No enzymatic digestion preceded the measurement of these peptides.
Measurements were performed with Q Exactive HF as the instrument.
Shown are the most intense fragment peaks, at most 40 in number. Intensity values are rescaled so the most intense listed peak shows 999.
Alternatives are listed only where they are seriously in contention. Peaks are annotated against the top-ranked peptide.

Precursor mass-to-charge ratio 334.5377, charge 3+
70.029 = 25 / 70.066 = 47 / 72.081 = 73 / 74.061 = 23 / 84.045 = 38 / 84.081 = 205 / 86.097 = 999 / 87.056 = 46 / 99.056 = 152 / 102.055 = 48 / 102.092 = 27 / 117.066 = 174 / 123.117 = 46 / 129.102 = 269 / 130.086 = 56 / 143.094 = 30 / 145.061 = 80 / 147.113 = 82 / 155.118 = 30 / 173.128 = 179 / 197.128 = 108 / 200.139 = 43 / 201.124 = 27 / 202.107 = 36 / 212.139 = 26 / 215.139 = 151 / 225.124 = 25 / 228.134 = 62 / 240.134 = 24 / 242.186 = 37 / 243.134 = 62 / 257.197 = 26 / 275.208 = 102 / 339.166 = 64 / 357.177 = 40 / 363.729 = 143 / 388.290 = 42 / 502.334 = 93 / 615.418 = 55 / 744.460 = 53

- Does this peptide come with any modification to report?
  No, there is none to report.

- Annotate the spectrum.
  y1 147.11, y1 2+ 74.06, y2 275.21, y3 388.29, y4 502.33, y5 615.42, y6 744.46, b2 145.06, y1-H2O 129.10, y1-NH3 130.09, y2-H2O 257.20, y6-H2O 2+ 363.73, b3-H2O 240.13, a2 117.07, internal SI-CO 173.13, internal IN-CO 200.14, internal SI 201.12, internal IE-CO 215.14, internal IE-H2O 225.12, internal IN 228.13, internal IK 242.19, internal IE 243.13, internal EIN-H2O 339.17, internal EIN 357.18, imm E-H2O 84.05, imm K-NH3 84.08, imm L/I 86.10, imm N 87.06, imm E 102.06

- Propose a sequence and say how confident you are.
  GSIEINIKK (firm)

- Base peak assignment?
  That's imm L/I at m/z 86.097, in other words the immonium ion of leucine or isoleucine.

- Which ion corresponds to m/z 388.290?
  The m/z 388.290 peak is y3, meaning the last 3 residues (IKK), charge 1+.

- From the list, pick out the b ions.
  b2.

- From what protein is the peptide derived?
  LIM and calponin homology domains-containing protein 1 (LIMCH1, Q9UPQ0), residues 610 to 618.